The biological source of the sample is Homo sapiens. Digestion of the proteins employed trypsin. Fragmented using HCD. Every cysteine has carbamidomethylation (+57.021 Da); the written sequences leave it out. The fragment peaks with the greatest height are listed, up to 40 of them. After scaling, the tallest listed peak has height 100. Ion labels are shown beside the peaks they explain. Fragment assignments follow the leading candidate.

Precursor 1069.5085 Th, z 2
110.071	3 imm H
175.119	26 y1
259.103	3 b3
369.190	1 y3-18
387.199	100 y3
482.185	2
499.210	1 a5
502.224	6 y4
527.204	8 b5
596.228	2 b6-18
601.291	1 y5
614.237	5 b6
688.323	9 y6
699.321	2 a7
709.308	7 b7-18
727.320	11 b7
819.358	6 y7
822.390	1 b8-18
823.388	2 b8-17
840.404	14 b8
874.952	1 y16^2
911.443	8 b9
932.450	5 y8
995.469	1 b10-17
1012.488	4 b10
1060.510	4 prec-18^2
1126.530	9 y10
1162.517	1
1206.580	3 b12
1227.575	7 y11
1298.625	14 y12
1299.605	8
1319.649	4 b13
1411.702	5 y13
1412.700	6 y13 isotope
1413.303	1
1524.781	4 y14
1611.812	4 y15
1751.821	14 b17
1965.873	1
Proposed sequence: SNGMHSLIATGHLMSVDPDR, confident, 99%
Modifications: none
Calculated mass: 2137.0045 Da
Precursor error: -0.9 ppm
Explained intensity: 96%
Protein match: Pre-rRNA-processing protein TSR1 homolog (TSR1, Q2NL82)
Protein's organism: Homo sapiens
Order not shown by the fragments: S1-G3, G11-H12, P18-D19